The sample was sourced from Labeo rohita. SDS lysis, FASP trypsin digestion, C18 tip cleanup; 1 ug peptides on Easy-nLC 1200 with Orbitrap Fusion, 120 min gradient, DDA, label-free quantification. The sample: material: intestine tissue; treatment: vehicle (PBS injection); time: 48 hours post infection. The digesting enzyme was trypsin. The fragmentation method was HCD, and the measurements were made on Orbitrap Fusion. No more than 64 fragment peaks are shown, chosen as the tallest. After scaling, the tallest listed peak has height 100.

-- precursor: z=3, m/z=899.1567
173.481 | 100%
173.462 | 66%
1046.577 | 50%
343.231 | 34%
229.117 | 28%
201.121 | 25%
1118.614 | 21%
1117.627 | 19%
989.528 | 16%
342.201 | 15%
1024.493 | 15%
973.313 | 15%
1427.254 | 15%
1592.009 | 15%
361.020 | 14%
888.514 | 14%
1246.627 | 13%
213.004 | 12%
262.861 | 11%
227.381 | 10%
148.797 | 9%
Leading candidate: DLLGTEPALNLLEAQAGTGFIIDPVK
Confidence in the match: toss-up
Fragment matches:
173.481 | 100% = ?
173.462 | 66% = ?
1046.577 | 50% = y10
343.231 | 34% = y3
229.117 | 28% = b2
201.121 | 25% = a2
1118.614 | 21% = ?
1117.627 | 19% = y11
989.528 | 16% = ?
342.201 | 15% = b3
1024.493 | 15% = ?
973.313 | 15% = ?
1427.254 | 15% = ?
1592.009 | 15% = ?
361.020 | 14% = ?
888.514 | 14% = y8
1246.627 | 13% = ?
213.004 | 12% = ?
262.861 | 11% = ?
227.381 | 10% = ?
148.797 | 9% = ?